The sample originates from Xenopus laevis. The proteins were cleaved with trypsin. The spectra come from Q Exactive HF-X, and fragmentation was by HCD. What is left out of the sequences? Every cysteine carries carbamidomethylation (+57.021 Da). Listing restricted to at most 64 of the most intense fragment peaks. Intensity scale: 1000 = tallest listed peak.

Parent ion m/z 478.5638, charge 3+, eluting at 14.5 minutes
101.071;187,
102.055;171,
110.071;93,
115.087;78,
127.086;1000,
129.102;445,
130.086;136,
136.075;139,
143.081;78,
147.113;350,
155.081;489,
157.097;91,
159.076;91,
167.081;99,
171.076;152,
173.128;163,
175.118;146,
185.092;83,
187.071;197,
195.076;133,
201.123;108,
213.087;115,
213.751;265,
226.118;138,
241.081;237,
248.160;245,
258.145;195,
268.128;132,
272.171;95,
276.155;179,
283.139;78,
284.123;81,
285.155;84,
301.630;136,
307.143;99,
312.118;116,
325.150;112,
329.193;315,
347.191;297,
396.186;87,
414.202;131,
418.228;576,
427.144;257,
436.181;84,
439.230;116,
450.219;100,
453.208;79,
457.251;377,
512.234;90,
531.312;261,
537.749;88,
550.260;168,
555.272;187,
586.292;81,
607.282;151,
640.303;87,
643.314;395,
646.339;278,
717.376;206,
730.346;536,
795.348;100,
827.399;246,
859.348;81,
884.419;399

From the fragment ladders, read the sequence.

Precursor m/z = 478.5638, charge = 3+, neutral mass = 1432.670 Da.

Series: y; read from: C-terminus; start: water plus a proton (19.018):
y1 175.118: +156.100 = R
y2 272.171: +97.053 = P
y3 329.193: +57.022 = G
y4 457.251: +128.058 = Q
y5 586.292: +129.041 = E
y6 643.314: +57.022 = G
y7 730.346: +87.032 = S
y8 827.399: +97.053 = P
y9 884.419: +57.020 = G
Gap between the last y ion and the whole peptide (MH+): 549.26 = a gap (residues unknown)

The b series goes from the N-terminus, and its starting value is a proton (1.007):
b2 155.081: +154.074 = a gap, perhaps G + P
b3 268.128: +113.047 = P(+15.99)
b4 325.150: +57.022 = G
b6 550.260: +225.110 = a gap, perhaps P + Q
b7 607.282: +57.022 = G

These singly charged ions give only part of the sequence: [154.074 Da]P(ox)G[225.110 Da]GPSGEQGPR.

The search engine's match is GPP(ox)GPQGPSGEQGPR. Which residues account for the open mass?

GP accounts for the 154.074 gap (calc. 154.074).
PQ accounts for the 225.110 gap (calc. 225.111).
The peptide's calculated mass is 1432.670 Da.

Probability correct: 85%
Fragment ions:
m/z 175.118: y1+ +R
m/z 272.171: y2+ +P
m/z 329.193: y3+ +G
m/z 457.251: y4+ +Q
m/z 586.292: y5+ +E
m/z 643.314: y6+ +G
m/z 730.346: y7+ +S
m/z 827.399: y8+ +P
m/z 414.202: y8++
m/z 884.419: y9+ +G
m/z 555.272: y11++ +PQ
m/z 640.303: y13++ +P(ox)G
m/z 155.081: b2+ +GP
m/z 268.128: b3+ +P(ox)
m/z 325.150: b4+ +G
m/z 550.260: b6+ +PQ
m/z 607.282: b7+ +G
m/z 307.143: b4-H2O+
m/z 127.086: a2+
m/z 143.081: internal P(ox)G-CO
m/z 157.097: internal PS-CO
m/z 159.076: internal GE-CO
m/z 167.081: internal PS-H2O
m/z 171.076: internal P(ox)G
m/z 185.092: internal PS
m/z 187.071: internal GE
m/z 226.118: internal PQ
m/z 283.139: internal GPQ
m/z 396.186: internal P(ox)GPQ
m/z 453.208: internal P(ox)GPQG
m/z 101.071: immonium Q
m/z 102.055: immonium E